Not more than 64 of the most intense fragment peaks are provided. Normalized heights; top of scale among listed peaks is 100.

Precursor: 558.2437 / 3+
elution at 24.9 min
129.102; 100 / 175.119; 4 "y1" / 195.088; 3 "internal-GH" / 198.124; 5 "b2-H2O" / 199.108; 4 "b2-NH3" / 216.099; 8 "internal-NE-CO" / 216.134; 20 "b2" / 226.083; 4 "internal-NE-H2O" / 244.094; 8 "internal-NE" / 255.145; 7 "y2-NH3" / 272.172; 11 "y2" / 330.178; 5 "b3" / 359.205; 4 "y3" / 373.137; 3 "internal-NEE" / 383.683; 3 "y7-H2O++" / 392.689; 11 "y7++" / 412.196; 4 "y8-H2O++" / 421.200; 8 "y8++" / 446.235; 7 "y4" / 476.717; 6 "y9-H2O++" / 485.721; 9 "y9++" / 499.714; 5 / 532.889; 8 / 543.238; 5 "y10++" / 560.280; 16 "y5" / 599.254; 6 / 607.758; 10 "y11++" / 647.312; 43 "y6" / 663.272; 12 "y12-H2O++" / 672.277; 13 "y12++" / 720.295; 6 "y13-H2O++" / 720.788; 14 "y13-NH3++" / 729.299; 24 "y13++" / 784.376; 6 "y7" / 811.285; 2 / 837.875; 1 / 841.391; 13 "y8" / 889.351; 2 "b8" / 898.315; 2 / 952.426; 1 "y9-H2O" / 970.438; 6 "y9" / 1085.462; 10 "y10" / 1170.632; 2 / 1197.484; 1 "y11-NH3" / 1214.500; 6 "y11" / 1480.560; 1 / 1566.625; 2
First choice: SKNEEDEGHSNSSPR (99%)
Formula: C64H101N23O30 | Error: +0.5 ppm | Share of listed intensity explained: 71% | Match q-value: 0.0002 | Residues the ladder does not order: S1-K2

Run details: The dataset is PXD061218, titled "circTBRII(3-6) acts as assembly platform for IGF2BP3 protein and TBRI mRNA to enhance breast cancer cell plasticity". The sample material stems from Homo sapiens. Conditions of this sample: strain: MDA-MB-231; material: cell lysate; extract: RNA pull-down with biotinylated antisense probe, on-bead tryptic digest. Proteins were cut into peptides with trypsin. Precursors were fragmented using HCD; instrument: Orbitrap Exploris 480.